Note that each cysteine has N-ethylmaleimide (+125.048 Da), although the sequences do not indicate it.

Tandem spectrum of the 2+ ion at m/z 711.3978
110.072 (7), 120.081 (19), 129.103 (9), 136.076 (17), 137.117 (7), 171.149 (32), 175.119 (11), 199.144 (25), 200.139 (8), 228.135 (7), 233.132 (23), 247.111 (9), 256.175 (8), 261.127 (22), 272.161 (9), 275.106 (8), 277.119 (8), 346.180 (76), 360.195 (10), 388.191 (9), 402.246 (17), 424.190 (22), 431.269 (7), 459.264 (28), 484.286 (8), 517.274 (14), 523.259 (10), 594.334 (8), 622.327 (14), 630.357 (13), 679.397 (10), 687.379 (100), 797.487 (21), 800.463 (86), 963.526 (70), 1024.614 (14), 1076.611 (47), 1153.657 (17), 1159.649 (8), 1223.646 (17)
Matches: {"VVM(ox)LYLGLDNIR": 0.99}
Modifications: oxidation on M3 | Molecular formula: C64H108N16O18S | Theoretical neutral mass: 1420.7748 Da | Precursor error: +4.4 ppm | Matched intensity: 83% | Bond coverage: 9 of 11 | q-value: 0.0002 | Species: Drosophila melanogaster
Peak labels:
ion	m/z
y6	687.379
y7	800.463
b3	346.180
y8	963.526
y9	1076.611
a2	171.149
b4	459.264
b2	199.144
int M(ox)L-CO	233.132
int M(ox)L	261.127
int M(ox)LY	424.190
y3	402.246
imm. Y	136.076
y10	1223.646
y4	517.274
b5	622.327
y5	630.357
y1	175.119
int VM(ox)L	360.195
precursor-CH4SO^2	679.397
int VM(ox)LY	523.259
int VM(ox)	247.111
a5	594.334
y10-CH4SO	1159.649
int NI-CO	200.139
a4	431.269
int NI	228.135

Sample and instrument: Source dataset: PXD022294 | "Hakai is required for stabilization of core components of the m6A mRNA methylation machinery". The sample derives from Drosophila melanogaster. Sample conditions: strain: S2R+; material: cells; silac mix: Hakai knockdown (heavy) vs lacZ control knockdown (light), forward. Proteins were subjected to digestion with trypsin. Instrument: Q Exactive Plus (fragmentation by HCD).